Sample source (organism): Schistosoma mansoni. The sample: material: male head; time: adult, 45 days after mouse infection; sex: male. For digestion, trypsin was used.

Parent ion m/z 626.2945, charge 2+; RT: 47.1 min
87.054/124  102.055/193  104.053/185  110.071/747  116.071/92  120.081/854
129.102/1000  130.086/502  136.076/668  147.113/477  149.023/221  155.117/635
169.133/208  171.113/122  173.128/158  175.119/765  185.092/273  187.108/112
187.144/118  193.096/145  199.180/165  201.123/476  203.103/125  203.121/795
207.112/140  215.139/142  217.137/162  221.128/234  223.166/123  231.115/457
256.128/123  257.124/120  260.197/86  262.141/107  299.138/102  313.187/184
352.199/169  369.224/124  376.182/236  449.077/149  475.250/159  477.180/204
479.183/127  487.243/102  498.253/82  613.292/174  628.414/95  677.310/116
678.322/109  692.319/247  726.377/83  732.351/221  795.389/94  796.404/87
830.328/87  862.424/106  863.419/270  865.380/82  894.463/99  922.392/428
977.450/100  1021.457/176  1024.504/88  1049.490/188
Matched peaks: y1+ +K = 147.113, y2+ +D = 262.141, y3+ +N = 376.182, y4+ +V = 475.250, y6+ +SD = 677.310, y9+ +GGM = 922.392, y10+ +V = 1021.457, b2+ +VM = 231.115, y1-H2O+ = 129.102, y1-NH3+ = 130.086, a2+ = 203.121, immonium N = 87.054, immonium M = 104.053
ID: VMVGGMSDVNDK (confidence 0.90)
Mods: none; Precursor mass error: +8.7 ppm; Matched intensity: 31%; Bond coverage: 7 of 11; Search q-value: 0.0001; Protein: Aldehyde dehydrogenase (A0A3Q0KTF3); Position in protein: 307-318; Neutral mass: 1250.574 Da